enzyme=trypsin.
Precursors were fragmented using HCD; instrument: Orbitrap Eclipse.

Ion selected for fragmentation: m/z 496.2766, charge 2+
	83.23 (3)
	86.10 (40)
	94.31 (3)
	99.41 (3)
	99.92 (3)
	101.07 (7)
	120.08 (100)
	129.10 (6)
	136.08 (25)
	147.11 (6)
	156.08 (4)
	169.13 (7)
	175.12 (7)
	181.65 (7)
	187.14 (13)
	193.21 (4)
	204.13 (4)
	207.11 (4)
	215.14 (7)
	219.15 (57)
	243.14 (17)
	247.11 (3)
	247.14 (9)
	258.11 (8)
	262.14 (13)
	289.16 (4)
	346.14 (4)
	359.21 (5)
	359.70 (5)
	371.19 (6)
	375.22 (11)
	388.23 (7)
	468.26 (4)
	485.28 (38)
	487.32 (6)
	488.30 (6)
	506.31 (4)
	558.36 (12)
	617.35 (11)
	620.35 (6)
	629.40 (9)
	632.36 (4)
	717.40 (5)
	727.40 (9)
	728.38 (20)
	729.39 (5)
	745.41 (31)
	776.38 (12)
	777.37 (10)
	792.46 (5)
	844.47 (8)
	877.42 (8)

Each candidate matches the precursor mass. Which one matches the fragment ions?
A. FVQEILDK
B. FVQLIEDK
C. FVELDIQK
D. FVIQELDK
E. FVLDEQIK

Answer A: FVQEILDK. Matched ions (b and y): 8 for A, 6 for B, 4 for C, 6 for D and 4 for E.

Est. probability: 0.99
Matched peaks:
imm L/I: 86.10
imm Q: 101.07
imm F: 120.08
y(1)-H2O+: 129.10
y(1)+: 147.11
a(2)+: 219.15
b(2)+: 247.14
internal QE: 258.11
y(2)+: 262.14
internal QEI: 371.19
y(3)+: 375.22
y(4)+: 488.30
y(5)+: 617.35
y(6)-H2O+: 727.40
y(6)-NH3+: 728.38
y(6)+: 745.41
y(7)+: 844.47